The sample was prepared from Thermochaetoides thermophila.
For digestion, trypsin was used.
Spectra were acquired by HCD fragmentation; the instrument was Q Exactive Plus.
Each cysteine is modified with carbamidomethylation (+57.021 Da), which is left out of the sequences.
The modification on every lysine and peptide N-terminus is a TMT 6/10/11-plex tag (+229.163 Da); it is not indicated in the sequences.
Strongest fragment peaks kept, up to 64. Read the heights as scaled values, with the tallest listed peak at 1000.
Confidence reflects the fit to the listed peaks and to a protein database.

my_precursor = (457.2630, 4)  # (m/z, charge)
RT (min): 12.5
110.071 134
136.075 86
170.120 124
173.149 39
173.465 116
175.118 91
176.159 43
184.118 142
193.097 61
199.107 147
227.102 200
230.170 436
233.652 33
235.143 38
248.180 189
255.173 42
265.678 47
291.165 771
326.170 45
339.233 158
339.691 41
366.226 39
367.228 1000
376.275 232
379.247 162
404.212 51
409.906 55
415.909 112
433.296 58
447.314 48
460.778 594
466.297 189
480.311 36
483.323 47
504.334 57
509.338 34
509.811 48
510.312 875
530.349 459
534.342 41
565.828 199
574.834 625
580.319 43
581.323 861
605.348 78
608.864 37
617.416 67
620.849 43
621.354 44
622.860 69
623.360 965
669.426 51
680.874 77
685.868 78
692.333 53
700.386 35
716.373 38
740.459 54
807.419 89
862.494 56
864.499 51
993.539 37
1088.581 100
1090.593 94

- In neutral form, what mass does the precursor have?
  The neutral mass is 1825.023 Da, from (m/z − 1.00728) × 4.

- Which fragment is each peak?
  376.28  y1
433.30  y2
530.35  y3
265.68  y3^2
379.25  y5^2
460.78  y6^2
510.31  y7^2
574.83  y8^2
623.36  y9^2
415.91  y9^3
680.87  y10^2
367.23  b1
184.12  b1^2
466.30  b2
233.65  b2^2
581.32  b3
291.17  b3^2
339.69  b4^2
807.42  b5
404.21  b5^2
669.43  y4-17
740.46  y5-17
565.83  y8-18^2
339.23  a1
199.11  PE-28 internal
227.10  PE internal
326.17  PEV internal
716.37  PEVYAR internal
110.07  imm(H)
136.08  imm(Y)
230.17  intact tag

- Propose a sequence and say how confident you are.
  1) HVDPEVYARPGK (99%)

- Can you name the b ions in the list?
  b1, b2, b3, b4 and b5.

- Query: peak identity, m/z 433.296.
  m/z 433.296, ion y2, the last 2 residues (GK), charge 1+.

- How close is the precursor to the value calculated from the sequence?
  With a calculated m/z of 457.2636, the error comes to -1.3 ppm.

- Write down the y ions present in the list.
  y1, y2, y3, y5, y6, y7, y8, y9 and y10.